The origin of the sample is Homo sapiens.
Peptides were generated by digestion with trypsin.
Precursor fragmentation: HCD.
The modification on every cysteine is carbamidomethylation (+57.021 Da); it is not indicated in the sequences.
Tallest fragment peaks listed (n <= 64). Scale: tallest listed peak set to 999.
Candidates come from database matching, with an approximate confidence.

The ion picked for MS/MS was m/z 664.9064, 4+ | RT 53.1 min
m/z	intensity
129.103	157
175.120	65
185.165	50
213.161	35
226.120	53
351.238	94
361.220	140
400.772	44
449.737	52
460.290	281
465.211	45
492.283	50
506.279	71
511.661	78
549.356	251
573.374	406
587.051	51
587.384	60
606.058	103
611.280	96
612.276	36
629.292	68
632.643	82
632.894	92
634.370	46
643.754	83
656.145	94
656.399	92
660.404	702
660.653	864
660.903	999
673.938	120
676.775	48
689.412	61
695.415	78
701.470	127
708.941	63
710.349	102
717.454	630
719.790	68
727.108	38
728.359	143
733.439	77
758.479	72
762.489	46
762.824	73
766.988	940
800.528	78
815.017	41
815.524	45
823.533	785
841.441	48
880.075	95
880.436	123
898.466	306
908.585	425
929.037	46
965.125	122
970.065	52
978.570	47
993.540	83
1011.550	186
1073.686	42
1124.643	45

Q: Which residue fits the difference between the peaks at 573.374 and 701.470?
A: The gap amounts to 128.096; the matching residue is lysine (K) at residue mass 128.095.

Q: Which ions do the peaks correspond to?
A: 175.120 is y1, 185.165 is internal VL-CO, 213.161 is internal VL, 351.238 is y6(2+), 361.220 is y3, 400.772 is y7(2+), 449.737 is b9(2+), 460.290 is y4, 506.279 is b10(2+), 511.661 is y13(3+), 549.356 is y14(3+), 573.374 is y5, 587.051 is y15(3+), 587.384 is y15(3+) M+1, 606.058 is y16(3+), 611.280 is b6-H2O, 629.292 is b6, 632.643 is y23(4+), 632.894 is y23(4+) M+1, 643.754 is y17(3+), 660.404 is parent-H2O(4+), 660.653 is parent-NH3(4+), 660.903 is parent-NH3(4+) M+1, 673.938 is y11(2+), 676.775 is y18(3+), 695.415 is b19(3+), 701.470 is y6, 708.941 is y12-NH3(2+), 710.349 is b7-H2O, 717.454 is y12(2+), 719.790 is y19(3+), 728.359 is b7, 758.479 is y13-NH3(2+), 762.489 is y20(3+), 762.824 is y20(3+) M+1, 766.988 is y13(2+), 815.017 is y14-NH3(2+), 815.524 is y14-NH3(2+) M+1, 823.533 is y14(2+), 841.441 is b8, 880.075 is y15(2+), 898.466 is b9, 908.585 is y16(2+), 929.037 is b17(2+), 965.125 is y17(2+), 970.065 is b18-NH3(2+), 978.570 is b18(2+), 993.540 is b10-H2O, 1011.550 is b10, 1124.643 is b11

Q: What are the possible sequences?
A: EGANKEVLGILVSYRVKVKLVVSR (99%)